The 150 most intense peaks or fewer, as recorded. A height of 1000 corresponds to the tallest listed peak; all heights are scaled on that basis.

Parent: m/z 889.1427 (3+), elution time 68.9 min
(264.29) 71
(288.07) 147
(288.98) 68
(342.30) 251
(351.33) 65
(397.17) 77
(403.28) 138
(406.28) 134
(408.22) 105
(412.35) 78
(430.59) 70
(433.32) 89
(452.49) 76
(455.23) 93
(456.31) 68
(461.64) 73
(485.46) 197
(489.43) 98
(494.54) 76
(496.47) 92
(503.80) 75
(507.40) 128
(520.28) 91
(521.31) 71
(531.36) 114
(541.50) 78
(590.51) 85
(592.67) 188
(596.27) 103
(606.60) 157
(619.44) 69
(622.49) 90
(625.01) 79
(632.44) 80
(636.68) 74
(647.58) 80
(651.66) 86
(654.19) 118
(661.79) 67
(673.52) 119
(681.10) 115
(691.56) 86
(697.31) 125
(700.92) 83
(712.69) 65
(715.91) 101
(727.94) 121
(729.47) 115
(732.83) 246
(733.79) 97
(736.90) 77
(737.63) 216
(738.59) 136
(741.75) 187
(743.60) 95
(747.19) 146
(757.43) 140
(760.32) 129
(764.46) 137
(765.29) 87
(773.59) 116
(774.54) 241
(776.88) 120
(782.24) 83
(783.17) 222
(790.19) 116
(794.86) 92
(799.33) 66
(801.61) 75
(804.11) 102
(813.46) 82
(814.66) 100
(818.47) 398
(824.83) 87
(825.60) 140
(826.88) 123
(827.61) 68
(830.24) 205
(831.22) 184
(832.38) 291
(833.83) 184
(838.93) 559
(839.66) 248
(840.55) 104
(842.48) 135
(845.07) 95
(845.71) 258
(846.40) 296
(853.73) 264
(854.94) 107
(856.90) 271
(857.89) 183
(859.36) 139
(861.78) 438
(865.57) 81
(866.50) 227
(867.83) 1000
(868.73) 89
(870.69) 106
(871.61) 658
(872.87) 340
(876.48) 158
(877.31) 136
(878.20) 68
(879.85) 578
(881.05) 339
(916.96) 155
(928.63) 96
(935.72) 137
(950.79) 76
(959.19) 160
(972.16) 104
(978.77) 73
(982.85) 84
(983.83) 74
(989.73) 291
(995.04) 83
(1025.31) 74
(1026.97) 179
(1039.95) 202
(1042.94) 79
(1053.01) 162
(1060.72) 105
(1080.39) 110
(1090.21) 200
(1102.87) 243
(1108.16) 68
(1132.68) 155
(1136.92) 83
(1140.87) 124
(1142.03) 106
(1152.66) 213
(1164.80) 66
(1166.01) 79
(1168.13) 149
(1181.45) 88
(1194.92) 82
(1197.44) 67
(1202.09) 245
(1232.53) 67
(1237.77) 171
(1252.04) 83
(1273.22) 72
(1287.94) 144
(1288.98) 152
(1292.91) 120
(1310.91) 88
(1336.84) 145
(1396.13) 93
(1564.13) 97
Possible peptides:
  LVEFM(ox)TGKDDKIAVLVGTITDDLR [0.98]
Modifications: oxidation on M5
Precursor error: +0.7 ppm
Intensity explained: 16%
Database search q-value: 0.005
Order not fixed by the main ion series: L1-E3, F4-M5, G7-K8, K11-A13, V16-G17, T18-I19, T20-D21, D22-R24
Identified fragments:
  403.28 y3
  619.44 y5
  833.83 y7
  989.73 y9
  1102.87 y10
  1202.09 y11
  872.87 y16²⁺
  342.30 b3
  636.68 b5
  737.63 b6
  1152.66 b10
  1564.13 b14
  838.93 b15²⁺
  879.85 b16-H2O²⁺

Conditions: Sample organism: Arabidopsis thaliana. The sample: material: plasma membrane fraction, GFP-trap co-immunoprecipitate. Enzyme: trypsin. For these measurements the instrument was LTQ Orbitrap Elite and fragmentation was done by CID. Fragment masses are of low resolution, good to about 0.5 m/z.